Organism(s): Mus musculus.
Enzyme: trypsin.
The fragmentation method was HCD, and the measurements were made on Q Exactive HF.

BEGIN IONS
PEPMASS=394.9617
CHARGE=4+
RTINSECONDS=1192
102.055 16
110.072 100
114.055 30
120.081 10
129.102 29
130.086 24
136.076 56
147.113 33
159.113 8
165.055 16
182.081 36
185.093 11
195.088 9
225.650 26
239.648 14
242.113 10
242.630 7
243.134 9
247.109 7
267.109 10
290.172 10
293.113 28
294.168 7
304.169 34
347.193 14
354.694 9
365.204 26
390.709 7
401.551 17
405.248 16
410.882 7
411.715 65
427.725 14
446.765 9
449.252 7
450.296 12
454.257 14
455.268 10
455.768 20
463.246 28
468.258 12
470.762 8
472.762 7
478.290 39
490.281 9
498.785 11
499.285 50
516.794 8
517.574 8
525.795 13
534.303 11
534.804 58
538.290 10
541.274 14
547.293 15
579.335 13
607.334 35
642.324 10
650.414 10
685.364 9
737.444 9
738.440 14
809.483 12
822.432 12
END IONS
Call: HELRTANLTGHAEK (secure, 99%)
Elemental formula: C66H109N23O22; Monoisotopic mass: 1575.8118 Da; Error: +3.8 ppm; Share of listed intensity explained: 31%; Species: Mus musculus; Observed mass: 1575.818 Da; Residues the ladder does not order: H1-E2, L3-A6, A12-E13
Annotated peaks: 110.072 -> H immonium | 411.715 -> b7^2+ | 147.113 -> y1 | 129.102 -> y1-H2O | 130.086 -> y1-NH3 | 102.055 -> E immonium | 547.293 -> b10^2+ | 541.274 -> y5 | 347.193 -> y3 | 468.258 -> b8^2+ | 267.109 -> b2 | 642.324 -> y6 | 538.290 -> b10-H2O^2+ | 354.694 -> b6^2+ | 242.630 -> y4^2+ | 410.882 -> b11^3+